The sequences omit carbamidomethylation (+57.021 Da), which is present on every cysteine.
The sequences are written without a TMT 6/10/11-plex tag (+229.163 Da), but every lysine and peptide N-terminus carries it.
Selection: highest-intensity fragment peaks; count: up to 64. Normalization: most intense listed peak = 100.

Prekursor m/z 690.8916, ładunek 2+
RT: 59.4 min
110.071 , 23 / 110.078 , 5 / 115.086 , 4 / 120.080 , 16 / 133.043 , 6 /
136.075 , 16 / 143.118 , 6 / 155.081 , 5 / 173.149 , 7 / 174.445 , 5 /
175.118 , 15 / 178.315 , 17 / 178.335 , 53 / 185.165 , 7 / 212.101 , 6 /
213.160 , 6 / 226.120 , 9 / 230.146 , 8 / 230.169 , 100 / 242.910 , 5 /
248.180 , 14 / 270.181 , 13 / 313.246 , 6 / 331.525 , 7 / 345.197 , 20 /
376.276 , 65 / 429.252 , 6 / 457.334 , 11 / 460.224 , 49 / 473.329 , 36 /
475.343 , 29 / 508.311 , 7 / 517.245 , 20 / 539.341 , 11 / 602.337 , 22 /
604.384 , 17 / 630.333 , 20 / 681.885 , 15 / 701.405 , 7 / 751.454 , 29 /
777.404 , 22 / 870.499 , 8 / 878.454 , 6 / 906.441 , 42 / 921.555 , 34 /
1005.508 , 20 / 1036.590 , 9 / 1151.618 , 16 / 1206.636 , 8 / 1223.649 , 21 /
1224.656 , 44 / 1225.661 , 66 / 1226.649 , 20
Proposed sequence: DDGIFEVK, confident
Modified residues: only the fixed ones
Elemental formula: C57[13C]8H103N11[15N]2O19
Calculated monoisotopic mass: 1379.7702 Da
Precursor error: -1.1 ppm
Cleavages seen: 7 of 7
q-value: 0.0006
Peak identities:
120.080	imm(F)
230.169	tag ion
345.197	b1
376.276	y1
457.334	y2-H2O
460.224	b2
475.343	y2
517.245	b3
602.337	a4
604.384	y3
630.333	b4
681.885	precursor-H2O 2+
751.454	y4
777.404	b5
906.441	b6
921.555	y6
1005.508	b7
1036.590	y7

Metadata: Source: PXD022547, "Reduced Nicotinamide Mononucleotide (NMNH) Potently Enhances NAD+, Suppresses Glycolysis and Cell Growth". The sample under study is from Homo sapiens. The peptides result from digestion with trypsin. Instrument: Orbitrap Fusion Lumos; fragmentation: HCD.